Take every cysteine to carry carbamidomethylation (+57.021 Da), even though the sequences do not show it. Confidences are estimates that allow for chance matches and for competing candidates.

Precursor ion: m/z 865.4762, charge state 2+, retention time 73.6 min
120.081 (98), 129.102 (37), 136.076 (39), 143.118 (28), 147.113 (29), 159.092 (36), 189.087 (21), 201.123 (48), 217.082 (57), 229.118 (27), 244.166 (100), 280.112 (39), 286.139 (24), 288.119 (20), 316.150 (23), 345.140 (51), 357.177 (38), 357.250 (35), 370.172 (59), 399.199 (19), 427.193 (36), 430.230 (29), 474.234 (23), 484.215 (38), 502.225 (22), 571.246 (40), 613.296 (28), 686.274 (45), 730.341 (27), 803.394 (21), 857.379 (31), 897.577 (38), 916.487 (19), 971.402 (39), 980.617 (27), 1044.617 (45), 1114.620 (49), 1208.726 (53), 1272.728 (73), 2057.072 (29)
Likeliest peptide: SEAGIDIM[Oxidation]SINLLLPK
P(correct): 99%
Runners-up: -
Chemical formula: C76H132N18O25S; Precursor error: +2.7 ppm; Intensity explained: 42%; Bonds covered: 9 of 15; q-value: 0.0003; Neutral mass: 1728.938 Da
Fragment annotation: {"y1-H2O": 129.10, "y1": 147.11, "a2": 189.09, "b2": 217.08, "y2": 244.17, "int. GID": 286.14, "b3": 288.12, "b4": 345.14, "int. AGID": 357.18, "y3": 357.25, "y8": 897.58, "y9-CH4SO": 980.62, "y9": 1044.62, "y11-CH4SO": 1208.73, "y11": 1272.73}

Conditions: The protease used was trypsin. The instrument used was Orbitrap Exploris 480.